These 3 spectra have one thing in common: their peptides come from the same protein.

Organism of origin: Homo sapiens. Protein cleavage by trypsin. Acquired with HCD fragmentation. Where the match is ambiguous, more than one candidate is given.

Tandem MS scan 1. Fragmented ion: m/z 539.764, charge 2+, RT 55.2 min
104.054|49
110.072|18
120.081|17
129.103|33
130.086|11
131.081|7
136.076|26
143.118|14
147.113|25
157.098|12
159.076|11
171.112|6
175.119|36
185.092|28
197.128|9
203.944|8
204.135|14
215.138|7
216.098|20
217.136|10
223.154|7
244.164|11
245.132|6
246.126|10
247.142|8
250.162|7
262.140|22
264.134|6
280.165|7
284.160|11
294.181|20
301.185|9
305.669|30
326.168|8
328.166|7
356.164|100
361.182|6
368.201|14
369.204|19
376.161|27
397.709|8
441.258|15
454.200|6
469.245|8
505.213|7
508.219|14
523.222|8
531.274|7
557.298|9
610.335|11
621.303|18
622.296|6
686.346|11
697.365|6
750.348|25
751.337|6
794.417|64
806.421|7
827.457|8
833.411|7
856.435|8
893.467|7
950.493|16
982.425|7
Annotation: 175.119 is y(1), 361.182 is y(3), 508.219 is y(4), 621.303 is y(5), 750.348 is y(6), 159.076 is b(2), 216.098 is b(3), 686.346 is y(6)-CH4SO, 131.081 is a(2), 104.054 is immonium M
Proposed sequence: TGGLELM(+15.99)EGR (high)

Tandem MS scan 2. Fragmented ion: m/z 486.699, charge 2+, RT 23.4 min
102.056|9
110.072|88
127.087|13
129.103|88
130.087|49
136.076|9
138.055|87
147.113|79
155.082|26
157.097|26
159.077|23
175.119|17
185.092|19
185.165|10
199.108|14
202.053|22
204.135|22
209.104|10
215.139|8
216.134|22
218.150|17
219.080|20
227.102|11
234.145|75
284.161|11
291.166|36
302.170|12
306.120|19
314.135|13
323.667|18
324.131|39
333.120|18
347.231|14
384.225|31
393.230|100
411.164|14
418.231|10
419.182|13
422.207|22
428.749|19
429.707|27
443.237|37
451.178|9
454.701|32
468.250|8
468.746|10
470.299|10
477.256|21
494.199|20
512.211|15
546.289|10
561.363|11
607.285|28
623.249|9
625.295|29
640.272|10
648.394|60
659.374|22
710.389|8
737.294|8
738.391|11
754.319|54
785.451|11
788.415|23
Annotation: 147.113 is y(1), 204.135 is y(2), 291.166 is y(3), 422.207 is y(4), 640.272 is y(5), 754.319 is y(6), 451.178 is y(7)++, 219.080 is b(2), 333.120 is b(3), 129.103 is y(1)-H2O, 130.087 is y(1)-NH3, 623.249 is y(5)-NH3, 737.294 is y(6)-NH3, 419.182 is y(7)-CH4SO++, 155.082 is b(2)-CH4SO, 454.701 is precursor-CH4SO++
Proposed sequence: AM(+15.99)NW(+31.99)MSGK (fairly high)

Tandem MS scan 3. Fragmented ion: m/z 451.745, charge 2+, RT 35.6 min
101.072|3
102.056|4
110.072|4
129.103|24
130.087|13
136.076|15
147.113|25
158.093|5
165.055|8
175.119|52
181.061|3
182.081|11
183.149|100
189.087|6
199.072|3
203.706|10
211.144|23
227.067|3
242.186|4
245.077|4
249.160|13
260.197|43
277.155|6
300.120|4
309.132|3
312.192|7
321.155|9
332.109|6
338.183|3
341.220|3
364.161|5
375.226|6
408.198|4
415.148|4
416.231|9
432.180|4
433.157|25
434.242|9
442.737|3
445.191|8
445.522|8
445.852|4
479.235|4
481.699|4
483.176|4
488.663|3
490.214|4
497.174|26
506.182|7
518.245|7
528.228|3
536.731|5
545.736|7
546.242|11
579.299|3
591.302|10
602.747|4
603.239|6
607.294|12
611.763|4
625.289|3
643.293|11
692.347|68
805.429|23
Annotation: 147.113 is y(1), 260.197 is y(2), 375.226 is y(3), 591.302 is y(5), 692.347 is y(6), 805.429 is y(7), 211.144 is b(2), 312.192 is b(3), 643.293 is b(6), 129.103 is y(1)-H2O, 130.087 is y(1)-NH3, 242.186 is y(2)-H2O, 625.289 is b(6)-H2O, 183.149 is a(2), 442.737 is precursor-H2O++, 189.087 is internal-TS, 227.067 is internal-ED-H2O, 245.077 is internal-ED, 332.109 is internal-SED, 433.157 is internal-TSED, 445.191 is internal-SEDI, 102.056 is immonium E
Proposed sequence: PITSEDIK (high)

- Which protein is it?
  ATP-dependent 6-phosphofructokinase, muscle type (PFKM, P08237).

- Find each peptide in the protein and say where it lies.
  PITSEDIK (273-280), TGGLELMEGR (503-512), AMNWMSGK (683-690).

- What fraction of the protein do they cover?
  3% of the protein: 26 of 780 residues.